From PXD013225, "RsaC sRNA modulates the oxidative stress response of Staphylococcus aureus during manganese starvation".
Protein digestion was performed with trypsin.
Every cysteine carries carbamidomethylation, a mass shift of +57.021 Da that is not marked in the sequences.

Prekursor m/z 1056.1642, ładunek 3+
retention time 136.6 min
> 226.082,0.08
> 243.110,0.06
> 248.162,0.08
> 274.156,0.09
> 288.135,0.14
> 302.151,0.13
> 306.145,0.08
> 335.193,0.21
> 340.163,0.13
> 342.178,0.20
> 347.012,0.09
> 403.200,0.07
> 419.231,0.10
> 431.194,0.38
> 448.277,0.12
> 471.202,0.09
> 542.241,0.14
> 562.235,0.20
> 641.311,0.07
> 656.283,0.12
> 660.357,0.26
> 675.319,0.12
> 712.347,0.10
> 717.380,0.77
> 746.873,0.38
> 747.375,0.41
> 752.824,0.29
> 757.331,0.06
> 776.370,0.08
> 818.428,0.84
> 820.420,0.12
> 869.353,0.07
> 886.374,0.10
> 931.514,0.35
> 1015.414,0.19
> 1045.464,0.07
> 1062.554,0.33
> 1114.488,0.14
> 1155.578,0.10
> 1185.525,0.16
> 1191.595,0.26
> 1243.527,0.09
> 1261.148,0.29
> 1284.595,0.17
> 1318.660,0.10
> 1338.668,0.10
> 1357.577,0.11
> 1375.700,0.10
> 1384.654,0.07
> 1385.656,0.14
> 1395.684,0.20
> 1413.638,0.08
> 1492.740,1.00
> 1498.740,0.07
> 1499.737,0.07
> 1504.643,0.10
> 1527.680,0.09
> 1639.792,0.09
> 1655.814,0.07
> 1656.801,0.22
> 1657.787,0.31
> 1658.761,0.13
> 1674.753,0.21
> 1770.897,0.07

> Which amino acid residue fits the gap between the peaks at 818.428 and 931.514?
The residue mass of leucine or isoleucine (L/I) is 113.084, which matches the gap of 113.086.

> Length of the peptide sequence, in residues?
Residues: 30.

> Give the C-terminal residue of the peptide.
Lysine [K].

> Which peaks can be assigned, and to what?
248.162 y2 +TK; 335.193 y3 +S; 448.277 y4 +L; 660.357 y6 +PD; 717.380 y7 +G; 818.428 y8 +T; 931.514 y9 +I; 1062.554 y10 +M; 1191.595 y11 +E; 1338.668 y12 +F; 1395.684 y13 +G; 1492.740 y14 +P; 746.873 y14^2; 641.311 b7; 712.347 b8 +A; 1185.525 b12; 1284.595 b13 +V; 1413.638 b14 +E; 1527.680 b15 +N; 1674.753 b16 +F; 243.110 internal GGQ; 302.151 internal FPG; 340.163 internal PGGQ; 403.200 internal MITG; 431.194 internal PGFE; 471.202 internal PGGQM; 542.241 internal PGGQMA; 562.235 internal PGFEM; 675.319 internal PGFEMI; 747.375 y14^2 isotope

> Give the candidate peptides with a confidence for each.
GIPGGQMANTEEVENFPGFEMITGPDLSTK
How sure: 99%

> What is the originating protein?
Thioredoxin reductase (trxB, P66010), residues 37 to 66.